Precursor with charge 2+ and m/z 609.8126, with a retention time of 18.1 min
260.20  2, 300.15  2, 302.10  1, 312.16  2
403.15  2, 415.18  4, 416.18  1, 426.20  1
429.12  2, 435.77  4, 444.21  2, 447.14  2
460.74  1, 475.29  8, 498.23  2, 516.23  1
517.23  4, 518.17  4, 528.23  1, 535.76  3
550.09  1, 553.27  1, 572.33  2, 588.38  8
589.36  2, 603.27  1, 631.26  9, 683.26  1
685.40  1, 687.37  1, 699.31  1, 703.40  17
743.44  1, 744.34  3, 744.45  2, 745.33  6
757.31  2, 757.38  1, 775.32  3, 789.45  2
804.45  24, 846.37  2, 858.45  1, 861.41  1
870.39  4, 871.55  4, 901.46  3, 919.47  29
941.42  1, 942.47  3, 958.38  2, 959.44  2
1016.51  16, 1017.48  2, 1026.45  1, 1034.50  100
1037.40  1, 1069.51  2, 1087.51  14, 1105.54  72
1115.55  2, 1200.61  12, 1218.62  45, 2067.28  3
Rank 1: IADDTDINTLK
Assignment confidence: 99%
Modifications: none
Elemental formula: C51H87N13O21
Calculated monoisotopic mass: 1217.6139 Da
Backbone bonds with an ion: 8 of 10
Matched peaks:
260.20  y2
475.29  y4
588.38  y5
703.40  y6
804.45  y7
919.47  y8
1034.50  y9
1105.54  y10
553.27  y10(2+)
300.15  b3
415.18  b4
516.23  b5
631.26  b6
744.34  b7
959.44  b9
685.40  y6-H2O
901.46  y8-H2O
1016.51  y9-H2O
1017.48  y9-NH3
1087.51  y10-H2O
498.23  b5-H2O
941.42  b9-H2O
1218.62  prec
403.15  int(ADDT)
444.21  int(TDIN)
447.14  int(DDTD)

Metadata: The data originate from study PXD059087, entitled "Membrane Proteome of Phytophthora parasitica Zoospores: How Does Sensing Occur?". Sample: Phytophthora nicotianae. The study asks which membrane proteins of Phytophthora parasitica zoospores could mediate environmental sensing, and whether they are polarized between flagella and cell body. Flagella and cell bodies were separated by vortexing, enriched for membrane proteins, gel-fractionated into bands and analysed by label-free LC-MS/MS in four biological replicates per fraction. Sample details: material: zoospore cell body membrane fraction; time: zoospore stage; medium: V8 liquid medium, then 2% water agar for 7 days, zoospores released in water; extract: membrane-enriched (Mem-PER), SDS-PAGE gel band in-gel tryptic digest. Proteins were digested with trypsin. Instrument used: timsTOF Pro.